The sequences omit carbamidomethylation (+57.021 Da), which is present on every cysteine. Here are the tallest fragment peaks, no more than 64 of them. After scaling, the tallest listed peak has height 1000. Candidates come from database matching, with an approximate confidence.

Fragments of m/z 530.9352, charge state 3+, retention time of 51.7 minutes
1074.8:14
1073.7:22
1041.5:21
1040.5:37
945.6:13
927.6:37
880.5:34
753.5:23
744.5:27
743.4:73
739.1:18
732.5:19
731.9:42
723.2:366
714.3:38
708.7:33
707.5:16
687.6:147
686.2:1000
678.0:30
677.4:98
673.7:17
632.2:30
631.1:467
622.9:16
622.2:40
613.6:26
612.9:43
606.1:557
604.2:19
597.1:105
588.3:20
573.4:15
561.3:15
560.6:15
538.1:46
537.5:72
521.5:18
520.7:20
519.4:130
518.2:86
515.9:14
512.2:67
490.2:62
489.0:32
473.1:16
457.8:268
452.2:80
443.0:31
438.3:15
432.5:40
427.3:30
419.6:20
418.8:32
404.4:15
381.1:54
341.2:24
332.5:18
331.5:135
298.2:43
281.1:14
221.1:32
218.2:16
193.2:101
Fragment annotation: 193.2 = a2, 221.1 = b2, 331.5 = y3, 381.1 = b3, 432.5 = y7++, 443.0 = b7++, 457.8 = y11+++, 489.0 = y8++, 518.2 = b4, 537.5 = y9++, 597.1 = y10-H2O++ or b5-H2O, 606.1 = y10++, 631.1 = b10++, 686.2 = y11++, 687.6 = b11++, 723.2 = b12++, 1073.7 = y9, 1074.8 = y9 13C
Plausible peptides:
- GYCHPIRFNDLAK | very strong
Elemental formula: C71H107N21O19S; Explained intensity: 70%; Bond coverage: 9 of 12; Measured neutral mass: 1589.784 Da

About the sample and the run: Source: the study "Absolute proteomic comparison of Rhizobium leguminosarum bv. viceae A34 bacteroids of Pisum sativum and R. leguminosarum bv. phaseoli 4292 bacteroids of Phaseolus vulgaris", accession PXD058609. Bacteroid proteomes of near isogenic Rhizobium leguminosarum strains were compared between pea nodules (bv. viciae A34) and common bean nodules (bv. phaseoli 4292). Absolute protein abundance was measured with a Hi3 spike-in standard, using three biological replicates each run three times. Sample details: material: root nodule bacteroids. The protein sample was treated with trypsin for digestion. How were the spectra acquired? On LTQ Orbitrap, using CID. MS2 resolution: low (0.5 m/z tolerance).